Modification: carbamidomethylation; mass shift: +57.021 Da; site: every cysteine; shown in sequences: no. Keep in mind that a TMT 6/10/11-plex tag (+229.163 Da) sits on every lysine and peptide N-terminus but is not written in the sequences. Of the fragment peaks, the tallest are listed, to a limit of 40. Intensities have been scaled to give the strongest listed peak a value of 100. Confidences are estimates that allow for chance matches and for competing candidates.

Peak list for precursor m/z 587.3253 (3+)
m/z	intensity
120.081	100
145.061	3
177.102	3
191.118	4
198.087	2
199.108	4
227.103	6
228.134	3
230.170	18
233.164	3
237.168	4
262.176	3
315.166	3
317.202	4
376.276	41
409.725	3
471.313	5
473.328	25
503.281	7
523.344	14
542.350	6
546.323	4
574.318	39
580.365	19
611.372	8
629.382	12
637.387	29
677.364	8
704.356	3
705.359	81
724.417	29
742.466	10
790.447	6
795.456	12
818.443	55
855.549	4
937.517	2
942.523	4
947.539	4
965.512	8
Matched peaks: 376.276 y1 +K, 523.344 y2 +F, 262.176 y2++, 580.365 y3 +G, 637.387 y4 +G, 724.417 y5 +S, 795.456 y6 +A, 942.523 y7 +F, 317.202 b1 +S, 503.281 b2 +W, 574.318 b3 +A, 705.359 b4 +M, 818.443 b5 +L, 965.512 b6 +F, 546.323 a3, 677.364 a4, 790.447 a5, 937.517 a6, 145.061 internal-SG, 120.081 immonium F, 230.170 whole tag
Call: SWAMLFASGGFK (prob. 99%)
Mods: only the fixed ones; Calculated monoisotopic mass: 1758.9533 Da; Mass error: +0.4 ppm; Intensity explained: 81%; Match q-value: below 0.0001; From protein: Lambda-crystallin homolog (Cryl1, Q99KP3); Position in protein: 20-31; Taxon: Mus musculus

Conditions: Sampled organism(s): Mus musculus. Recorded for this sample: strain: C57BL/6N; sex: male and female mixed in TMT set. The digesting enzyme was trypsin. Instrument = Orbitrap Exploris 240; fragmentation = HCD.